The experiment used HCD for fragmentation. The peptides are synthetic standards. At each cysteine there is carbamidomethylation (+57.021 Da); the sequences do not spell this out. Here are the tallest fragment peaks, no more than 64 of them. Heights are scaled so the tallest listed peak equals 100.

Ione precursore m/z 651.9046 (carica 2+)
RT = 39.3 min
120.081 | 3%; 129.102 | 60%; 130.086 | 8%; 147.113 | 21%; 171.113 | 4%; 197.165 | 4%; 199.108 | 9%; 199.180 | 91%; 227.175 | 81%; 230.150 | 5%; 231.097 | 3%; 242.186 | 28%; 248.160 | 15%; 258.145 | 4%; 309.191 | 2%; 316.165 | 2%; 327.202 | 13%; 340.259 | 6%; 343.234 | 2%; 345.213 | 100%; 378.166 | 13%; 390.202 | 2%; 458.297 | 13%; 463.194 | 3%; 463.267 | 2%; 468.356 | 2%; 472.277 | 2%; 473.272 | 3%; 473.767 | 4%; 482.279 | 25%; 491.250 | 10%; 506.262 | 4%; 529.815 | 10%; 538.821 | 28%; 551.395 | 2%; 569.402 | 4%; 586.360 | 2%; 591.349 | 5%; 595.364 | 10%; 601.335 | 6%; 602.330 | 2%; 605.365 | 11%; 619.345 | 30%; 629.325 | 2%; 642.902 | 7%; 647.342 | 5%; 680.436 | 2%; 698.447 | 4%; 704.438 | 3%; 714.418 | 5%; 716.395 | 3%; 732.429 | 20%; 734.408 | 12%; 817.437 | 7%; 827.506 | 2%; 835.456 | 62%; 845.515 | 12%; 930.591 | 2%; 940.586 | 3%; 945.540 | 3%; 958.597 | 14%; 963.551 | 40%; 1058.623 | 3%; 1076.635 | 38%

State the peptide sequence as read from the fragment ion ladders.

Converting the precursor at m/z 651.9046 (2+) to neutral mass gives 1301.795 Da.

y series from the C-terminal end, starting value H2O + H+ (19.018):
y1 147.113: +128.095 = K
y2 248.160: +101.047 = T
y3 345.213: +97.053 = P
y4 458.297: +113.084 = L/I
y5 605.365: +147.068 = F
y6 734.408: +129.043 = E
y7 835.456: +101.048 = T
y8 963.551: +128.095 = K
y9 1076.635: +113.084 = L/I
From the end of the y ladder to the whole peptide (MH+): 226.17 = possibly L/I + L/I

Take a proton (1.007) as the start and read the b series from the N-terminus:
b2 227.175: +226.168 = possibly L/I + L/I
b3 340.259: +113.084 = L/I
b4 468.356: +128.097 = K
b5 569.402: +101.046 = T
b6 698.447: +129.045 = E
b7 845.515: +147.068 = F
b8 958.597: +113.082 = L/I
Last b ion to MH+ minus water: 326.19 = an open gap

What the steps support is <226.168>LKTEFLPTK; they leave the rest open. Leu and Ile weigh the same, so both are written L.

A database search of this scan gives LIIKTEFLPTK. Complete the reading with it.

The gap of 226.168 is LI, calculated 226.168.
Peptide mass: 1301.796 Da (calculated).

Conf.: secure
Labelled peaks: 120.081 imm. F | 129.102 y1-H2O | 130.086 y1-NH3 | 147.113 y1 | 171.113 int. PT-CO | 199.108 int. PT | 199.180 a2 | 227.175 b2 | 230.150 y2-H2O | 231.097 int. TE | 242.186 int. IK | 248.160 y2 | 327.202 y3-H2O | 340.259 b3 | 343.234 int. IKT | 345.213 y3 | 378.166 int. TEF | 390.202 int. EFL | 458.297 y4 | 468.356 b4 | 472.277 int. IKTE | 473.272 y8-H2O²⁺ | 473.767 y8-NH3²⁺ | 482.279 y8²⁺ | 491.250 int. TEFL | 506.262 int. KTEF | 529.815 y9-H2O²⁺ | 538.821 y9²⁺ | 551.395 b5-H2O | 569.402 b5 | 586.360 y10-H2O²⁺ | 595.364 y10²⁺ | 605.365 y5 | 642.902 prec-H2O²⁺ | 680.436 b6-H2O | 698.447 b6 | 716.395 y6-H2O | 734.408 y6 | 827.506 b7-H2O | 835.456 y7 | 845.515 b7 | 940.586 b8-H2O | 945.540 y8-H2O | 958.597 b8 | 963.551 y8 | 1058.623 y9-H2O | 1076.635 y9